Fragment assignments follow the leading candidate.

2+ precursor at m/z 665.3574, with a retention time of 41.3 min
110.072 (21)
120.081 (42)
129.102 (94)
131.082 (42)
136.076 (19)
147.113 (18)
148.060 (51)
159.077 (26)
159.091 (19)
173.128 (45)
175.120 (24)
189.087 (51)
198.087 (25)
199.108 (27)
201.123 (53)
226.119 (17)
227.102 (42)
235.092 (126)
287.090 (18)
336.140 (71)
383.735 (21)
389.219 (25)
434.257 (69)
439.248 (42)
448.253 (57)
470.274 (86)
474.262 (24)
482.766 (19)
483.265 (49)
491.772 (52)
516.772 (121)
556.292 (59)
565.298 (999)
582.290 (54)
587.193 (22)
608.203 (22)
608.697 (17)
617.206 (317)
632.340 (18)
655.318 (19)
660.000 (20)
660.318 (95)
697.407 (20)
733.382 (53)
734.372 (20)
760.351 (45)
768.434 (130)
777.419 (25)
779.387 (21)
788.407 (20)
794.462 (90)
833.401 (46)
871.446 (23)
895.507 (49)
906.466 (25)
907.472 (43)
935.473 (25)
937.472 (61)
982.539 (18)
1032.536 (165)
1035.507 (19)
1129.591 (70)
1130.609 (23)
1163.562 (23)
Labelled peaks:
148.060	y1 +E
235.092	y2 +S
336.140	y3 +T
660.318	y6 +PQV
788.407	y7 +K
935.473	y8 +F
1032.536	y9 +P
516.772	y9++
1129.591	y10 +P
565.298	y10++
201.123	b2 +LS
895.507	b8
448.253	b8++
556.292	y10-H2O++
439.248	b8-H2O++
173.128	a2
189.087	int TS
226.119	int PQ
470.274	int PPFK
697.407	int PFKPQV
120.081	imm F
Plausible peptides:
- LSPPFKPQVTSE: almost certain, 99%
Elemental formula: C61H96N14O19
Calculated monoisotopic mass: 1328.6976 Da
Precursor error: +2.0 ppm
Intensity explained: 56%
Cleavages seen: 9 of 11
Taxon: Homo sapiens
Observed mass: 1328.700 Da

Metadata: The specimen is from Homo sapiens. Fragmentation mode: HCD.